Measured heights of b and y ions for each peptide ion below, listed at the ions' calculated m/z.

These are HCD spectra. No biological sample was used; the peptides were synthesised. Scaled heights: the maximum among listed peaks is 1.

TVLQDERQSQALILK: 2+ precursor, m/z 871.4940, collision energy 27
147.113 ... 0.14 = y1+ / 201.123 ... 0.07 = b2+ / 260.197 ... 0.43 = y2+ / 314.207 ... 0.03 = b3+
373.281 ... 0.20 = y3+ / 442.266 ... 0.02 = b4+ / 486.365 ... 0.09 = y4+ / 557.293 ... 0.02 = b5+
557.402 ... 0.03 = y5+ / 593.297 ... 0.12 = b10++ / 628.815 ... 1.00 = b11++ / 685.357 ... 0.47 = b12++
714.894 ... 0.04 = y12++ / 741.899 ... 0.19 = b13++ / 771.436 ... 0.14 = y13++ / 798.441 ... 0.03 = b14++
842.437 ... 0.02 = b7+ / 1056.652 ... 0.03 = y9+ / 1256.623 ... 0.14 = b11+ / 1369.707 ... 0.29 = b12+
1482.791 ... 0.27 = b13+ / 1595.875 ... 0.11 = b14+

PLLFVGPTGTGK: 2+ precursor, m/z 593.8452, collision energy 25
147.113 ... 0.01 = y1+ / 204.134 ... 0.05 = y2+ / 211.144 ... 0.88 = b2+ / 305.182 ... 0.01 = y3+
324.228 ... 0.61 = b3+ / 362.203 ... 0.03 = y4+ / 471.297 ... 0.38 = b4+ / 488.777 ... 0.04 = y10++
545.319 ... 0.02 = y11++ / 560.304 ... 0.21 = y6+ / 570.365 ... 0.37 = b5+ / 617.325 ... 1.00 = y7+
627.386 ... 0.09 = b6+ / 716.394 ... 0.57 = y8+ / 825.487 ... 0.01 = b8+ / 863.462 ... 0.68 = y9+
976.546 ... 0.75 = y10+ / 983.556 ... 0.01 = b10+ / 1089.630 ... 0.10 = y11+

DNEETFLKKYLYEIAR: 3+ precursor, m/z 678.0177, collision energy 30
175.119 ... 0.09 = y1+ / 230.077 ... 0.60 = b2+ / 246.156 ... 0.05 = y2+ / 326.177 ... 0.06 = y5++
359.120 ... 0.30 = b3+ / 359.240 ... 0.21 = y3+ / 488.162 ... 0.09 = b4+ / 488.283 ... 0.35 = y4+
592.345 ... 0.22 = y9++ / 634.812 ... 0.07 = b10++ / 648.887 ... 0.21 = y10++ / 651.346 ... 1.00 = y5+
691.354 ... 0.07 = b11++ / 722.422 ... 0.29 = y11++ / 764.430 ... 0.54 = y6+ / 772.945 ... 0.62 = y12++
837.467 ... 0.65 = y13++ / 901.988 ... 0.54 = y14++ / 927.493 ... 0.48 = y7+ / 1055.588 ... 0.23 = y8+
1183.683 ... 0.08 = y9+

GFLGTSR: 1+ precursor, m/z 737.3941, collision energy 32
175.119 ... 1.00 = y1+ / 205.097 ... 0.36 = b2+ / 262.151 ... 0.18 = y2+ / 318.181 ... 0.22 = b3+
375.203 ... 0.20 = b4+ / 420.220 ... 0.20 = y4+ / 476.250 ... 0.21 = b5+ / 533.304 ... 0.15 = y5+